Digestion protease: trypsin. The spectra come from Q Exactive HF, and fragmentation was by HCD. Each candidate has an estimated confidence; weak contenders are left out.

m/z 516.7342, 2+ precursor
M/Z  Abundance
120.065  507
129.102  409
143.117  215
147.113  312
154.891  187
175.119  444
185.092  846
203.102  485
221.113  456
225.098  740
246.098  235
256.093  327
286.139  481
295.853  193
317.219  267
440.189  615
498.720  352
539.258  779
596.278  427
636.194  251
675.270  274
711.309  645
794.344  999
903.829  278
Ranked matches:
#1 HSTGGVGDTTT - 99%
PTMs: none
Chemical formula: C40H65N13O19
Calculated mass: 1031.4520 Da
Share of listed intensity explained: 53%
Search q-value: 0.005
Precursor neutral mass: 1031.454 Da
Termini: one end was not made by the enzyme
Ions assigned:
120.065 → y1
203.102 → y2-H2O
221.113 → y2
225.098 → b2
440.189 → b5
539.258 → b6
596.278 → b7
711.309 → b8
794.344 → b9-H2O